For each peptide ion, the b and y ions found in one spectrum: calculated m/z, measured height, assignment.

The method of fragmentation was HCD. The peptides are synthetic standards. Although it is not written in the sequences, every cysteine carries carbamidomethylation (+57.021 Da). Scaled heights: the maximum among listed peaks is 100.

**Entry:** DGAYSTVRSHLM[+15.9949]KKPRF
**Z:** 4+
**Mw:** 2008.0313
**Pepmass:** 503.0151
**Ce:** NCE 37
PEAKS
173.056 <100> <b2>
589.323 <81> <y14 3+>
534.968 <79> <y13 3+>
801.948 <49> <y13 2+>
419.240 <49> <y3>
166.086 <47> <y1>
675.430 <33> <y5>
547.335 <26> <y4>
244.093 <25> <b3>
468.278 <19> <y7 2+>
411.736 <19> <y6 2+>
505.957 <15> <y12 3+>
632.009 <10> <y16 3+>
439.252 <9> <y10 3+>
822.465 <9> <y6>
883.480 <8> <y14 2+>
658.374 <8> <y10 2+>
707.909 <7> <y11 2+>
580.324 <7> <y9 2+>
472.275 <5> <y11 3+>
338.219 <4> <y5 2+>
322.187 <3> <y2>
$$$$

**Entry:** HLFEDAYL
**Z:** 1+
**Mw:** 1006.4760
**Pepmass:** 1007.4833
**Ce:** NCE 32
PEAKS
251.150 <100> <b2>
642.288 <30> <b5>
713.325 <28> <b6>
398.219 <21> <b3>
527.261 <14> <b4>
876.389 <11> <b7>
295.165 <4> <y2>
757.340 <1> <y6>
$$$$

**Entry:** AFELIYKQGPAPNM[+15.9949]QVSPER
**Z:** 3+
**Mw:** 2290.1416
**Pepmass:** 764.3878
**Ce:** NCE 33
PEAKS
348.155 <100> <b3>
219.113 <92> <b2>
537.256 <76> <y9 2+>
488.246 <72> <y4>
461.239 <53> <b4>
1073.504 <48> <y9>
175.119 <42> <y1>
401.214 <37> <y3>
587.315 <30> <y5>
859.420 <30> <y15 2+>
1298.616 <26> <y12>
715.373 <20> <y6>
715.377 <20> <b13 2+>
574.311 <20> <b10 2+>
574.324 <20> <b5>
777.888 <16> <y14 2+>
915.962 <14> <y16 2+>
972.504 <14> <y17 2+>
976.452 <13> <y8>
862.409 <12> <y7>
$$$$

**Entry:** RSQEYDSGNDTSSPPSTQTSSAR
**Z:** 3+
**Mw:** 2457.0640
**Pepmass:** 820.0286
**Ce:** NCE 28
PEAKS
516.259 <100> <y10 2+>
1031.512 <41> <y10>
1427.567 <20> <b13>
934.459 <18> <y9>
627.255 <12> <b11 2+>
779.332 <8> <b6>
1118.544 <8> <y11>
559.775 <7> <y11 2+>
1152.455 <6> <b10>
1205.576 <6> <y12>
576.731 <6> <b10 2+>
664.305 <5> <b5>
467.733 <4> <y9 2+>
521.268 <4> <y5>
501.242 <4> <b4>
1253.503 <4> <b11>
1340.535 <4> <b12>
1037.428 <3> <b9>
866.364 <3> <b7>
811.340 <3> <b15 2+>
750.374 <3> <y7>
837.406 <2> <y8>
923.385 <2> <b8>
714.287 <2> <b13 2+>
649.326 <2> <y6>
333.188 <1> <y3>
420.220 <1> <y4>
372.199 <1> <b3>
$$$$